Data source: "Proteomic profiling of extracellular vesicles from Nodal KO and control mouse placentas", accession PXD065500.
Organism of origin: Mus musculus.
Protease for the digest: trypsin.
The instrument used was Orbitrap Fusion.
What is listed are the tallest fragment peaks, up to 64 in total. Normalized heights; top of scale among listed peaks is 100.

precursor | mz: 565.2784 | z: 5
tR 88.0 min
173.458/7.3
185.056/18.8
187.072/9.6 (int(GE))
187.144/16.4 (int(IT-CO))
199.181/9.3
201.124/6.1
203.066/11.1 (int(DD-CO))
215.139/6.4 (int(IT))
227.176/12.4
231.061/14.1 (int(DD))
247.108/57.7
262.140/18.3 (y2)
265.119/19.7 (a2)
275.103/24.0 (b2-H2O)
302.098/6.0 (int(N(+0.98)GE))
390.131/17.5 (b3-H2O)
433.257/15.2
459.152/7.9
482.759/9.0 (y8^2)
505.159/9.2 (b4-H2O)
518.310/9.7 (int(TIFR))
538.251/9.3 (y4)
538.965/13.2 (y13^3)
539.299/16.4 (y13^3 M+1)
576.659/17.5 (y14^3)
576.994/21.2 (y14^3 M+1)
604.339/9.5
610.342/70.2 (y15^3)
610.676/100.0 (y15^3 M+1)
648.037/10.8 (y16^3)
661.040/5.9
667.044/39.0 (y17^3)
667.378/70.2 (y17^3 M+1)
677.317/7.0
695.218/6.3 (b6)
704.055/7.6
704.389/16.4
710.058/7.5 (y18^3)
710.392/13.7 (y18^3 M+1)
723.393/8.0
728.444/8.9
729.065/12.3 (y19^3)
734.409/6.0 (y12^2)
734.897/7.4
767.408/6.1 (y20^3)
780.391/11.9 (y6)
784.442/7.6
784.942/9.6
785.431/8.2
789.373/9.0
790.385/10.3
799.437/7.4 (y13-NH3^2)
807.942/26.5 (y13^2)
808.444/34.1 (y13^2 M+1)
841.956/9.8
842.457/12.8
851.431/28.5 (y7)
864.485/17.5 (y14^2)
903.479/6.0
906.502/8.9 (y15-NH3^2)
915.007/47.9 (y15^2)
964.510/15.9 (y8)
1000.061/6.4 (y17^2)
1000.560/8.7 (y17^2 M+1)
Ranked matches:
1. EYDDN(+0.98)GEGITIFRPLHLANKFEDK - 90%
Chemical formula: C126H188N32O42; Monoisotopic mass: 2821.3559 Da; Mass error: -0.1 ppm; Protein match: Protein disulfide-isomerase A3 (Pdia3, P27773); Species: Mus musculus; Observed mass: 2821.356 Da